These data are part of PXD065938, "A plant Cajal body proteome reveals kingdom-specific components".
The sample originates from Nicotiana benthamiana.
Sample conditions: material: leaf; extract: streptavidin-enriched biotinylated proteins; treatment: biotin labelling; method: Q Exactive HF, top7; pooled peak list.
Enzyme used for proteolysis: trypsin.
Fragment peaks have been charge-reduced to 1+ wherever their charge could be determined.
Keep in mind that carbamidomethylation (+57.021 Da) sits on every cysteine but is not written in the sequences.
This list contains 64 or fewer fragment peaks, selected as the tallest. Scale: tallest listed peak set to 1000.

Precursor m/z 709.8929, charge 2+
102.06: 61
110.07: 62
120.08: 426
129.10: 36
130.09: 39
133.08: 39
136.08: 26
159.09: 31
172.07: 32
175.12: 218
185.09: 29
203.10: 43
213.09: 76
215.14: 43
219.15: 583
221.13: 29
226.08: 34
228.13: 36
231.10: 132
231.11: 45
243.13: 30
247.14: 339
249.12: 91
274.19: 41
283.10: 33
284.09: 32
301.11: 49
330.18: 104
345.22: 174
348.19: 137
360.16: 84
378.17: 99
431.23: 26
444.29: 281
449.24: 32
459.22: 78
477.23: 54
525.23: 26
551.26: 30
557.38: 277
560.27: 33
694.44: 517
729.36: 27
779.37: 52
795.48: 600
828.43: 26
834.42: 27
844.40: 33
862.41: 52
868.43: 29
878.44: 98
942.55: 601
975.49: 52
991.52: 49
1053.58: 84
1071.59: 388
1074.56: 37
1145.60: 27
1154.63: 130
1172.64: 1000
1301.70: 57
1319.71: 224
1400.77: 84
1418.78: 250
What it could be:
* VFTEFTHIVAVR	99%
Formula: C67H103N17O17
Monoisotopic mass: 1417.7718 Da
Mass error: -0.4 ppm
Bond coverage: 11 of 11
Residues whose order the peaks leave open: none
Assignments: 175.12 y(1), 274.19 y(2), 345.22 y(3), 444.29 y(4), 557.38 y(5), 694.44 y(6), 795.48 y(7), 942.55 y(8), 1071.59 y(9), 1172.64 y(10), 1319.71 y(11), 247.14 b(2), 348.19 b(3), 477.23 b(4), 862.41 b(7), 975.49 b(8), 1074.56 b(9), 1145.60 b(10), 1053.58 y(9)-18, 1154.63 y(10)-18, 1301.70 y(11)-18, 330.18 b(3)-18, 459.22 b(4)-18, 844.40 b(7)-18, 219.15 a(2), 449.24 a(4), 834.42 a(7), 1418.78 parent, 203.10 int TE-28, 213.09 int TE-18, 221.13 int FT-28, 231.10 int TE, 231.11 int FT-18, 249.12 int FT, 360.16 int FTE-18, 378.17 int FTE, 525.23 int FTEF, 102.06 imm E, 110.07 imm H, 120.08 imm F